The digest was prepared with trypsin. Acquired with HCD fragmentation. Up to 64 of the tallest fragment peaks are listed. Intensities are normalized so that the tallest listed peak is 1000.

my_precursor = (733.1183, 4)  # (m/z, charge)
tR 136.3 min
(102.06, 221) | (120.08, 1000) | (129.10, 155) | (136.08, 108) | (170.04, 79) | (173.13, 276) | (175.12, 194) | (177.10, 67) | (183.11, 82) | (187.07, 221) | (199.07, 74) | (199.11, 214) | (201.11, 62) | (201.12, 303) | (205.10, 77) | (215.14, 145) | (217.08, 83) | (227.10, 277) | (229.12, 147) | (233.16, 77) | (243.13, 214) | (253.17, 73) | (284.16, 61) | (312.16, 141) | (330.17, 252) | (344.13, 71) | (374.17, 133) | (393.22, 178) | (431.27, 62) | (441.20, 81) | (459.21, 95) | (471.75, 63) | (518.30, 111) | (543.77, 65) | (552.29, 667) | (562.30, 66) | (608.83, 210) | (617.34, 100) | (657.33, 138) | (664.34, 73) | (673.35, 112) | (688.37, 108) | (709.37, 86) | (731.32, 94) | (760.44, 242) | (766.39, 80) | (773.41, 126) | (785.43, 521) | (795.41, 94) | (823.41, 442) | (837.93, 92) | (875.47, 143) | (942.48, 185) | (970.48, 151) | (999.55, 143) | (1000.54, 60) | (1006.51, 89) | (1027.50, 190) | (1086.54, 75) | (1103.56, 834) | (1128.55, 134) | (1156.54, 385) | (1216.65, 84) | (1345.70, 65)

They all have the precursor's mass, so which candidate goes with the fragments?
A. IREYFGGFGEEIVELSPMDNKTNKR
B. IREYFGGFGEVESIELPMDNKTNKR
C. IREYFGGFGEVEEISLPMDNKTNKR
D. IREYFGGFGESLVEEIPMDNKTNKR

IREYFGGFGEVESIELPMDNKTNKR (B).

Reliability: very high
Peak labels: imm(E) 102.06, imm(F) 120.08, imm(Y) 136.08, internal SI-CO 173.13, y1 175.12, internal FG-CO 177.10, internal SI-H2O 183.11, internal GE 187.07, internal ES-H2O 199.07, internal SI 201.12, internal FG 205.10, internal IE-CO 215.14, internal ES 217.08, internal EV 229.12, internal IE 243.13, b2-NH3 253.17, internal ESI-H2O 312.16, internal ESI 330.17, internal PMD 344.13, internal ESIE 459.21, y4 518.30, y9-NH3++ 543.77, y9++ 552.29, b4 562.30, y10++ 608.83, y11-H2O++ 664.34, y11++ 673.35, b5 709.37, y6 760.44, b6 766.39, y13++ 773.41, a7 795.41, b7 823.41, y14++ 837.93, y7 875.47, a8 942.48, b8 970.48, y8 1006.51, b9 1027.50, y9-NH3 1086.54, y9 1103.56, a10 1128.55, b10 1156.54, y10 1216.65, y11 1345.70